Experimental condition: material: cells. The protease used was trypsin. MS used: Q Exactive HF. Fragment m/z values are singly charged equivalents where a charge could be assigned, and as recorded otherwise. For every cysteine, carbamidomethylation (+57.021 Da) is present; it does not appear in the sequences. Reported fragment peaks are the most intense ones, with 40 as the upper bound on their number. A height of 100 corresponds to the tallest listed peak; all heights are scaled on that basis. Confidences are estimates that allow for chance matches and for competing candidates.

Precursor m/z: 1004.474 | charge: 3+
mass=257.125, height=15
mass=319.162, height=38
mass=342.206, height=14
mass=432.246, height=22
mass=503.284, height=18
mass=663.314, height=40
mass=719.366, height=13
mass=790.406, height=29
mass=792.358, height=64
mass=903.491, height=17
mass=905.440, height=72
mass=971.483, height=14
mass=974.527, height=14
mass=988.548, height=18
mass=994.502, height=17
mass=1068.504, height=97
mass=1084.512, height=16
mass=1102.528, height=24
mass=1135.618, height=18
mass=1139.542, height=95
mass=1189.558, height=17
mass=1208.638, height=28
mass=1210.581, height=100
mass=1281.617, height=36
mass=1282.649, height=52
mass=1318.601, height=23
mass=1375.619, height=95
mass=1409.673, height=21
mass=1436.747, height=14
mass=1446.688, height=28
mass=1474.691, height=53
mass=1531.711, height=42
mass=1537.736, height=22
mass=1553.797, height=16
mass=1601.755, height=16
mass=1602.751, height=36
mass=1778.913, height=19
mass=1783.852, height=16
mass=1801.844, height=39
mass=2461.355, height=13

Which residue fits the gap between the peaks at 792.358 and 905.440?
Gap of 113.082 observed, consistent with residue mass 113.084 for leucine or isoleucine (L/I).

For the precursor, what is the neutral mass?
Computed: 3010.400 Da. Method: (m/z − 1.00728) × 3.

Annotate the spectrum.
int. GAQ 257.13
y3 319.16
b3 342.21
y4 432.25
y5 503.28
y6 663.31
y7 792.36
y8 905.44
b8 971.48
y9 1068.50
b9-H2O 1084.51
b9 1102.53
y10 1139.54
b10 1189.56
y11 1210.58
y12 1281.62
b11 1318.60
b12 1375.62
y13 1409.67
a13 1446.69
b13 1474.69
b14 1531.71
y15 1537.74
b15 1602.75
b17 1801.84

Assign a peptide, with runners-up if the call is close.
LLDYVEHTMSEGVGAQAAAYIECAIGDK
Estimated confidence: confident
Lower-ranked matches: none in contention

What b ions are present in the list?
b3, b8, b9, b10, b11, b12, b13, b14, b15 and b17.

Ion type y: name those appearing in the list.
y3, y4, y5, y6, y7, y8, y9, y10, y11, y12, y13 and y15.